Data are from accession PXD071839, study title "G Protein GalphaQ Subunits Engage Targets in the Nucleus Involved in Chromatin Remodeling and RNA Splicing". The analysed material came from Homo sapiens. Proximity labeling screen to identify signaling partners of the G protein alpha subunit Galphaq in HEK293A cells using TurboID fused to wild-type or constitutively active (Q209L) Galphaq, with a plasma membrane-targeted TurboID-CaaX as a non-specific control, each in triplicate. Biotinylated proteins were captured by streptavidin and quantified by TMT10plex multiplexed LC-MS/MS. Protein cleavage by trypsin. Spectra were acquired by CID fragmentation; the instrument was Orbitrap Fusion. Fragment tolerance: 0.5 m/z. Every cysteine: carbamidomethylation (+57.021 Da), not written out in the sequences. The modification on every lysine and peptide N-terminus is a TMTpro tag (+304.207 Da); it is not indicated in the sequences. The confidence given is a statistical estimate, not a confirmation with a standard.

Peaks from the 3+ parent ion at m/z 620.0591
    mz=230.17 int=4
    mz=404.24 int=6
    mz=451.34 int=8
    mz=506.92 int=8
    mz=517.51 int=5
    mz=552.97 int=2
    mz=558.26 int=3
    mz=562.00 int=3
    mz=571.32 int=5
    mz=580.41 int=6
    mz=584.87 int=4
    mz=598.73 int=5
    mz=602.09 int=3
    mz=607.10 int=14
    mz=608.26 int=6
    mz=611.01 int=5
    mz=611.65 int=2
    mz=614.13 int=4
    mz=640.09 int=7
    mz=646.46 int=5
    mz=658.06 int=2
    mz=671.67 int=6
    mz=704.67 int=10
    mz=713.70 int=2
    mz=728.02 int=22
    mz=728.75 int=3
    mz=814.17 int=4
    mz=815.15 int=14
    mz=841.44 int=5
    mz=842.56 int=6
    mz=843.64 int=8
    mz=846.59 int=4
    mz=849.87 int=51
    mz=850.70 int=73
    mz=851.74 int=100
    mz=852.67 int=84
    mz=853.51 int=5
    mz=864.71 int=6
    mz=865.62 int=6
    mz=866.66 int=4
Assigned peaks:
y1 451.34
y2 580.41
y5^2 607.10
y6^2 671.67
y7^2 728.02
b1 404.24
b2 517.51
b3 646.46
b5 846.59
b6^2 640.09
b7^2 704.67
Suggested sequence: VLEAEKEK - 99%
Modified residues: only the fixed ones
Chemical formula: C65[13C]21H147N13[15N]6O24
Calculated monoisotopic mass: 1857.1393 Da
Precursor error: +8.7 ppm
Explained intensity: 18%
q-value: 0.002
Source protein: Centrosomal protein of 55 kDa (CEP55, Q53EZ4)
Stretches of unproven order: A4-E5